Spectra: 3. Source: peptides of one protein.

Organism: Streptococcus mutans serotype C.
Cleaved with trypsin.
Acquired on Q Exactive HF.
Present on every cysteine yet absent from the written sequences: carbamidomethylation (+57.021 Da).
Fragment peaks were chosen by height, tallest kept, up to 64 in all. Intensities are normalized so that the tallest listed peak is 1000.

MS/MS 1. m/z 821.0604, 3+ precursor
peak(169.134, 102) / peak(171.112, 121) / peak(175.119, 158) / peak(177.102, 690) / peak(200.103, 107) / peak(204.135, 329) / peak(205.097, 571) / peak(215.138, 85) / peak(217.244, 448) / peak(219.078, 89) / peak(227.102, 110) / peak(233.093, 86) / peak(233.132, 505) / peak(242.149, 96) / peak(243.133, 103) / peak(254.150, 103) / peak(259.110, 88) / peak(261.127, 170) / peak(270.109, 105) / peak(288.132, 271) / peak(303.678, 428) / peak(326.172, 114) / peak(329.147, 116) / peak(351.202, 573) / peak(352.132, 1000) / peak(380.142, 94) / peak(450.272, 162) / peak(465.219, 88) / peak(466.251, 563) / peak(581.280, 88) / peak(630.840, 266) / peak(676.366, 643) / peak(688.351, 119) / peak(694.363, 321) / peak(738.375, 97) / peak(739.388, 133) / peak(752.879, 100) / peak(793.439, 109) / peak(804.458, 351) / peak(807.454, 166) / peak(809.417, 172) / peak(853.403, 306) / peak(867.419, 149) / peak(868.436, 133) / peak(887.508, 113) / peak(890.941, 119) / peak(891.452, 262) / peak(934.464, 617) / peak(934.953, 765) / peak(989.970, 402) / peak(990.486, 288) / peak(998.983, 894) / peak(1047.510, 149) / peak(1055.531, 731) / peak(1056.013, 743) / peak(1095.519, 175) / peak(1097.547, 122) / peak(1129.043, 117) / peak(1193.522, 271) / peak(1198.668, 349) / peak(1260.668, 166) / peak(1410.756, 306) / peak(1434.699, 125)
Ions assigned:
y_2 +GK	204.135
y_3 +F	351.202
y_4 +V	450.272
y_6 +PE	676.366
y_7 +K	804.458
y_11	1260.668
y_11(2+)	630.840
y_12(2+) +D	688.351
y_13(2+) +E	752.879
y_14(2+) +L	809.417
y_15(2+) +Y	890.941
y_16(2+) +S	934.464
y_17(2+) +E	998.983
y_18(2+) +I	1055.531
y_19(2+) +M(+15.99)	1129.043
b_2 +GF	205.097
b_3 +M(+15.99)	352.132
b_4 +I	465.219
y_17-18(2+)	989.970
b_3-64	288.132
a_2	177.102
internal-IE-28	215.138
internal-PE	227.102
internal-M(+15.99)I-28	233.132
internal-IE	243.133
internal-M(+15.99)I	261.127
internal-PEV	326.172
Call: GFM(+15.99)IESYLEDGRQDKPEVFGK, probability 0.99

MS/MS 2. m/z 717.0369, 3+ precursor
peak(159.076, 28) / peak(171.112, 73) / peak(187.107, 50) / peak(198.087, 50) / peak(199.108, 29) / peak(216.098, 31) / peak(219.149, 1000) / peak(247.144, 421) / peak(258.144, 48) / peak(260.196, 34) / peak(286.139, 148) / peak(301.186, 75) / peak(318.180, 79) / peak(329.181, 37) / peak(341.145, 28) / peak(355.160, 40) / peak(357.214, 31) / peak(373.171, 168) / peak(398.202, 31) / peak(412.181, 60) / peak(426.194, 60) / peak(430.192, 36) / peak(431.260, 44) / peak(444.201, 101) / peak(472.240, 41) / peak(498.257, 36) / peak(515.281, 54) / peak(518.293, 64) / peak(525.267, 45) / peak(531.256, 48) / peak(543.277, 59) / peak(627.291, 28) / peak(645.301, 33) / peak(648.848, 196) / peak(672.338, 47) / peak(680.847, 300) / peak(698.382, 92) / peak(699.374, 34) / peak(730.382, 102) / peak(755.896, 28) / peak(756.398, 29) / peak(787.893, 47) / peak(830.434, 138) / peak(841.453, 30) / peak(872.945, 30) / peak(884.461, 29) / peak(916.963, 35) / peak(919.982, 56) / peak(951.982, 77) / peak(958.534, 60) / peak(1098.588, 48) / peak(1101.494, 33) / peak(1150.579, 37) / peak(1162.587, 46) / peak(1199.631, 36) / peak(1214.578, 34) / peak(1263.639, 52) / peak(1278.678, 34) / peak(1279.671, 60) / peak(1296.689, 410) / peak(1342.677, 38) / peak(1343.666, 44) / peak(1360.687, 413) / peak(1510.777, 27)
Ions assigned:
y_2 +LK	260.196
y_4 +GN	431.260
y_5 +S	518.293
y_8 +NPT	830.434
y_9 +K	958.534
y_11 +GM(+15.99)	1162.587
y_12 +T	1263.639
y_13 +P	1360.687
y_13(2+)	680.847
y_14(2+) +V	730.382
y_15(2+) +D	787.893
y_17(2+) +GI	872.945
y_19(2+) +AS	951.982
b_2 +FV	247.144
b_3 +A	318.180
y_3-17	357.214
y_7-18	698.382
y_11-64	1098.588
y_12-64	1199.631
y_13-64	1296.689
y_13-18	1342.677
y_13-17	1343.666
y_13-64(2+)	648.848
y_15-64	1510.777
y_15-64(2+)	755.896
y_19-64(2+)	919.982
b_7-18	672.338
a_2	219.149
internal-AS	159.076
internal-VA	171.112
internal-ASG-18	198.087
internal-PT	199.108
internal-ASG	216.098
internal-VAS	258.144
internal-GID	286.139
internal-ASGI	329.181
internal-SGID	373.171
internal-PTGM(+15.99)K	531.256
internal-PTGM(+15.99)KN	645.301
y_15-64(2+) isotope	756.398
Call: FVASGIDVPTGM(+15.99)KNPTSGNLK, probability 0.99

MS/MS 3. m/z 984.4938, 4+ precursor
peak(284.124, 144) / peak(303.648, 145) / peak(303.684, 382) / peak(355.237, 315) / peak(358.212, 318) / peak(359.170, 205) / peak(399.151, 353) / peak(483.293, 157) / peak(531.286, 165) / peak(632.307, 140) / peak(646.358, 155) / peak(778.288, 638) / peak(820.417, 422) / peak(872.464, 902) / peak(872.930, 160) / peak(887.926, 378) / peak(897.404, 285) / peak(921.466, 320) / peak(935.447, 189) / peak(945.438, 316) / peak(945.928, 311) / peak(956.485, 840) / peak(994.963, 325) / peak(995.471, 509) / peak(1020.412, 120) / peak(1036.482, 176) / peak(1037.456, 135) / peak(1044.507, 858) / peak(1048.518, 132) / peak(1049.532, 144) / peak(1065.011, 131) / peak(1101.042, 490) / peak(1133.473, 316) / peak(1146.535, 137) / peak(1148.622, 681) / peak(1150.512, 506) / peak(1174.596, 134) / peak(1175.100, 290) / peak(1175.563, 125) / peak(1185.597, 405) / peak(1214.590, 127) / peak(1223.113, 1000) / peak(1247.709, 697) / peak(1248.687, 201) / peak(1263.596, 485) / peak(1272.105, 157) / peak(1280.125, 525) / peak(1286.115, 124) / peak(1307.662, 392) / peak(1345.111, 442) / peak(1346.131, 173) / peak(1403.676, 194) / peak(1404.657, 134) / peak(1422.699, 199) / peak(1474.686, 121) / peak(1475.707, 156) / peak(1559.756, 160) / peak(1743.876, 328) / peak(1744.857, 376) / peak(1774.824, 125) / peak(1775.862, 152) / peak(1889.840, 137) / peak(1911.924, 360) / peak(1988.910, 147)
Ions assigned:
y_4	531.286
y_7 +NYL	921.466
y_11	1307.662
y_12 +D	1422.699
y_13 +H	1559.756
y_15 +TN	1774.824
y_15(2+)	887.926
y_16 +D	1889.840
y_16(2+)	945.438
y_17 +V	1988.910
y_17(2+)	994.963
y_18(2+) +V	1044.507
y_19(2+) +I	1101.042
y_20(2+) +F	1174.596
y_21(2+) +P	1223.113
y_22(2+) +N	1280.125
b_3 +LIQ	355.237
b_4 +Q	483.293
b_5 +Y	646.358
b_8 +ENM(+15.99)	1036.482
b_9 +N	1150.512
b_10 +L	1263.596
y_21-17(2+)	1214.590
b_9-17	1133.473
internal-PFI	358.212
internal-NPF	359.170
y_17(2+) isotope	995.471
y_20(2+) isotope	1175.100
Call: LIQQYENM(+15.99)NLINPFIVVDTNHDNSGKNYLEQVR, probability 0.99

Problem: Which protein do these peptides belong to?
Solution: Phospho-2-dehydro-3-deoxyheptonate aldolase (IGS65_009270, A0AAX1K274).

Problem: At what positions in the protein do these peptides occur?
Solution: FVASGIDVPTGMKNPTSGNLK (169-189), LIQQYENMNLINPFIVVDTNHDNSGKNYLEQVR (245-277), GFMIESYLEDGRQDKPEVFGK (298-318).

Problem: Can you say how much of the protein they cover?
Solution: A total of 75 of 344 residues (22%).